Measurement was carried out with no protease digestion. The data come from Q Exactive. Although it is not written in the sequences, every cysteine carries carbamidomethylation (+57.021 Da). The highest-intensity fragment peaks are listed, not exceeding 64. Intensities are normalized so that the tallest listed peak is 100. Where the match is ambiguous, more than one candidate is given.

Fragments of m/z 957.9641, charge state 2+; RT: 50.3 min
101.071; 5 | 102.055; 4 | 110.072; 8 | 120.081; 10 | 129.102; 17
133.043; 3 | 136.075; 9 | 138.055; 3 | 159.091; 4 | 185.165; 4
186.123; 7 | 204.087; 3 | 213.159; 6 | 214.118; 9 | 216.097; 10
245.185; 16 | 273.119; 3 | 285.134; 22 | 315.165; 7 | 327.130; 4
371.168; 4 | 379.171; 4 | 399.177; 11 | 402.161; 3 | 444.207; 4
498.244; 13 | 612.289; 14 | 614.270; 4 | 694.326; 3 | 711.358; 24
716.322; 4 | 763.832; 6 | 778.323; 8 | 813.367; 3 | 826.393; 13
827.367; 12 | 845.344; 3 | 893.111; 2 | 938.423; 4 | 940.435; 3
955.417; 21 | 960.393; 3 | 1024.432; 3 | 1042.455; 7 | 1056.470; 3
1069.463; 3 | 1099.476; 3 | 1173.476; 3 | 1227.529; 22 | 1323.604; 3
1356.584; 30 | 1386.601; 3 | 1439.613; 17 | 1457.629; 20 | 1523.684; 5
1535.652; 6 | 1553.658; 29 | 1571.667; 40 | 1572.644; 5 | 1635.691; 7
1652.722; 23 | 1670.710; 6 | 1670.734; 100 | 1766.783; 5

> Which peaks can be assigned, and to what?
245.19 y2, 285.13 b2, 399.18 b3, 498.24 b4, 612.29 b5, 711.36 b6, 955.42 b8, 1042.46 b9, 1099.48 b10, 1227.53 b11, 614.27 b11++, 1356.58 b12, 1457.63 b13, 1571.67 b14, 1670.73 b15, 694.33 b6-NH3, 1024.43 b9-H2O, 1439.61 b13-H2O, 1553.66 b14-H2O, 1652.72 b15-H2O, 827.37 b15-NH3++, 1766.78 b16-NH3, 185.17 int(VI-CO), 186.12 int(NV-CO), 213.16 int(VI), 214.12 int(NV), 216.10 int(TN), 273.12 int(SGQ), 315.17 int(TNV), 402.16 int(ESGQ), 444.21 int(ETNV), 101.07 immonium Q, 102.06 immonium E, 110.07 immonium H, 120.08 immonium F

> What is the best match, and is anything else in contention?
1. FHNVNVDESGQETNVIL | 99%